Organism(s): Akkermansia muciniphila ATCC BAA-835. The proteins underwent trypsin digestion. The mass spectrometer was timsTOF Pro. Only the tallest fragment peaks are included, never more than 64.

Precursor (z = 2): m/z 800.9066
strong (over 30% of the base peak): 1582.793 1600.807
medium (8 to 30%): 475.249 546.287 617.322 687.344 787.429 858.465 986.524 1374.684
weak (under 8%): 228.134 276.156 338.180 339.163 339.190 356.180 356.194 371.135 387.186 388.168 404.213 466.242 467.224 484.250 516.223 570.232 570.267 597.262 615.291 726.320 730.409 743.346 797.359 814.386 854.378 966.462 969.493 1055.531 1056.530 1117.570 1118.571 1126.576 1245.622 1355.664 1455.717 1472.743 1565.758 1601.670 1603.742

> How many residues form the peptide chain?
A total of 15 residues.

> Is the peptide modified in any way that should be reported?
None.

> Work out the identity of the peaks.
y2 +EK = 276.156 | y3 +Q = 404.213 | y4 +A = 475.249 | y5 +A = 546.287 | y6 +A = 617.322 | y7 +L = 730.409 | y8 +G = 787.429 | y9 +A = 858.465 | y10 +Q = 986.524 | y11 +M = 1117.570 | y12 +Q = 1245.622 | y13 2+ +Q = 687.344 | y14 +V = 1472.743 | b2 +QV = 228.134 | b3 +Q = 356.194 | b4 +Q = 484.250 | b5 +M = 615.291 | b6 +Q = 743.346 | b7 +A = 814.386 | b10 +GLA = 1055.531 | b11 +A = 1126.576 | y3-NH3 = 387.186 | y10-NH3 = 969.493 | y13-H2O = 1355.664 | y14-NH3 = 1455.717 | b3-H2O = 338.180 | b3-NH3 = 339.163 | b4-H2O = 466.242 | b4-NH3 = 467.224 | b6-NH3 = 726.320 | b7-NH3 = 797.359 | b8-NH3 = 854.378 | p = 1600.807 | int. QQMQ = 516.223 | b10 M+1 = 1056.530

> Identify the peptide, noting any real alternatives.
QVQQMQAGLAAAQEK
Match probability: 99%
Alternatives: none close

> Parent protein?
Nucleoid-associated protein Amuc_1227 (Amuc_1227, B2URG7), residues 9 to 23.

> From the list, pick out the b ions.
b2, b3, b4, b5, b6, b7, b10 and b11.